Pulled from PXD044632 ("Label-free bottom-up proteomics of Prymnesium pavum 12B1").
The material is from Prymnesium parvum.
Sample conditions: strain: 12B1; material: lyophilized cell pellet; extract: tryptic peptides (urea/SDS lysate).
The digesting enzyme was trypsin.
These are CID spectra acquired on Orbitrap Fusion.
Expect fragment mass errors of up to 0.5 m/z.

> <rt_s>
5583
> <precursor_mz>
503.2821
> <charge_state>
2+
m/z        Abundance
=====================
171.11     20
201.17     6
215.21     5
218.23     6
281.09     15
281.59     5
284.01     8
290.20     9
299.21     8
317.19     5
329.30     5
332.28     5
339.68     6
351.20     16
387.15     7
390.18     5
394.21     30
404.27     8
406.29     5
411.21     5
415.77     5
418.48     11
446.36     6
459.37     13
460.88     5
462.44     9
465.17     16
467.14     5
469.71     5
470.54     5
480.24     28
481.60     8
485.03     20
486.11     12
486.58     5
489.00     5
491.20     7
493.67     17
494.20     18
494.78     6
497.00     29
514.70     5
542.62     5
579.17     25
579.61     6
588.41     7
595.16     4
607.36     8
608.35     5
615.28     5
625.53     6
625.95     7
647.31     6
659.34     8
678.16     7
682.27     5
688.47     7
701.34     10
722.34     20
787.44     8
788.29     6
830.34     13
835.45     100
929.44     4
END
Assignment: AVLDFLEAK
Reliability: 98%
Next best: -
Mods: none; Elemental formula: C47H76N10O14; Share of listed intensity explained: 29%; Bonds covered: 5 of 8; Protein: Acetyl-CoA carboxylase (AB1Y20_014521, A0AB34IBJ9); Residues: 2137-2145; Taxon: Prymnesium parvum; Observed mass: 1004.550 Da; Residues the ladder does not order: A1-V2, F5-L6, A8-K9
What each peak is: 171.11 b2, 201.17 y2-17, 218.23 y2, 418.48 y7(2+), 494.20 parent-18(2+), 607.36 y5, 659.34 b6, 722.34 y6, 835.45 y7